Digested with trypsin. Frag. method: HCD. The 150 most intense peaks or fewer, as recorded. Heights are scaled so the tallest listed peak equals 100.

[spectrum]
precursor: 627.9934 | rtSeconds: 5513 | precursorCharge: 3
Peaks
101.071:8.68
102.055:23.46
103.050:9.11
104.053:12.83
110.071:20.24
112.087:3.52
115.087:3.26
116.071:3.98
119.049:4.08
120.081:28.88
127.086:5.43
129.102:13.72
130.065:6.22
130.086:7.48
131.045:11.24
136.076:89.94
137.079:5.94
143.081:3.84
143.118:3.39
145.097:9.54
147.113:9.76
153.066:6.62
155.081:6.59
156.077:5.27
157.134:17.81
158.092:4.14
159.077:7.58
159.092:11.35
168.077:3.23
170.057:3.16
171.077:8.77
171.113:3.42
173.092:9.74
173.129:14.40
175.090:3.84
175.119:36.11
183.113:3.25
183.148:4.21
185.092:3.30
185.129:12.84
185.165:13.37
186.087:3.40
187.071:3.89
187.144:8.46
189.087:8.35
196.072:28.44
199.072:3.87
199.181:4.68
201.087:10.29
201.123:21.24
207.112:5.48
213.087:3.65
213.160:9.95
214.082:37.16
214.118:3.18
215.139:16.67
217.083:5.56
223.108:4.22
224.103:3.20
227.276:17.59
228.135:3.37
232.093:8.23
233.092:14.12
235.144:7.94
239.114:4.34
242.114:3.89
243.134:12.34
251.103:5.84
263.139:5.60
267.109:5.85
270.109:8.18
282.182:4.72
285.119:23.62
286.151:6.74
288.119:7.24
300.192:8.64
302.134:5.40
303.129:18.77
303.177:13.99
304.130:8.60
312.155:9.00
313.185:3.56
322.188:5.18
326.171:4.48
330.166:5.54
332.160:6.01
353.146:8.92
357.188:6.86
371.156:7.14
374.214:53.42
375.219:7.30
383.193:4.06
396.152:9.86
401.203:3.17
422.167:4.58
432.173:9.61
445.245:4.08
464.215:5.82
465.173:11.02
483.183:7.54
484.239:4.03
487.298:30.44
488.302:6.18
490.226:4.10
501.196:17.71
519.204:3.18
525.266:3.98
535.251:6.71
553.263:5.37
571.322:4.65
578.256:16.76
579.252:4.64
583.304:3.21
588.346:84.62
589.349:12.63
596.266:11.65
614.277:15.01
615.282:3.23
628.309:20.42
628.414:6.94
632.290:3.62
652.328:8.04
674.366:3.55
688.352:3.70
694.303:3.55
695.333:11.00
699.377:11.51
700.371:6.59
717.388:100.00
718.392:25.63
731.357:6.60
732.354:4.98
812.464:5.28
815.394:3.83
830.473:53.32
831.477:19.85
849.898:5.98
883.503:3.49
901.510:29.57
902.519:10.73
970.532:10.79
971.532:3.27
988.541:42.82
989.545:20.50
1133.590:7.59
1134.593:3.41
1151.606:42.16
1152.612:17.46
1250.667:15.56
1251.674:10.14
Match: [Carbamyl]-STAESIVYSALETLAQR
Certainty: very likely
Formula: C80H132N22O30; Calculated monoisotopic mass: 1880.9480 Da; Intensity explained: 73%; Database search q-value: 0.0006
Annotation:
| m/z | ion |
|---|---|
| 101.071 | Imm-Q |
| 102.055 | Imm-E |
| 103.050 | a1 |
| 112.087 | Imm-R-17 |
| 131.045 | b1 |
| 136.076 | Imm-Y |
| 137.079 | Imm-Y isotope |
| 145.097 | TA-28 internal |
| 155.081 | TA-18 internal |
| 157.134 | AL-28 internal |
| 158.092 | y1-17 |
| 159.077 | SA internal |
| 173.092 | TA internal |
| 173.129 | SI-28 internal |
| 175.119 | y1 |
| 183.113 | SI-18 internal |
| 185.129 | AL internal |
| 185.165 | IV-28 internal |
| 187.144 | TL-28 internal |
| 189.087 | ES-28 internal |
| 199.072 | ES-18 internal |
| 201.087 | AE internal |
| 201.123 | SI internal |
| 213.160 | IV internal |
| 214.082 | b2-18 |
| 215.139 | TL internal |
| 217.083 | ES internal |
| 223.108 | YS-28 internal |
| 232.093 | b2 |
| 233.092 | YS-18 internal |
| 235.144 | VY-28 internal |
| 243.134 | LE internal |
| 251.103 | YS internal |
| 263.139 | VY internal |
| 270.109 | AES-18 internal |
| 282.182 | SIV-18 internal |
| 285.119 | b3-18 |
| 286.151 | y2-17 |
| 288.119 | AES internal |
| 300.192 | SIV internal |
| 302.134 | TAE internal |
| 303.129 | b3 |
| 303.177 | y2 |
| 304.130 | b3 isotope |
| 312.155 | ESI-18 internal |
| 313.185 | LAQ internal |
| 330.166 | ESI internal |
| 357.188 | y3-17 |
| 374.214 | y3 |
| 375.219 | y3 isotope |
| 401.203 | AESI internal |
| 432.173 | b4 |
| 487.298 | y4 |
| 488.302 | y4 isotope |
| 501.196 | b5-18 |
| 519.204 | b5 |
| 571.322 | y5-17 |
| 588.346 | y5 |
| 589.349 | y5 isotope |
| 614.277 | b6-18 |
| 615.282 | b6-18 isotope |
| 632.290 | b6 |
| 699.377 | y6-18 |
| 717.388 | y6 |
| 718.392 | y6 isotope |
| 731.357 | b7 |
| 732.354 | b7 isotope |
| 812.464 | y7-18 |
| 830.473 | y7 |
| 831.477 | y7 isotope |
| 883.503 | y8-18 |
| 901.510 | y8 |
| 902.519 | y8 isotope |
| 970.532 | y9-18 |
| 971.532 | y9-18 isotope |
| 988.541 | y9 |
| 989.545 | y9 isotope |
| 1133.590 | y10-18 |
| 1134.593 | y10-18 isotope |
| 1151.606 | y10 |
| 1152.612 | y10 isotope |
| 1250.667 | y11 |
| 1251.674 | y11 isotope |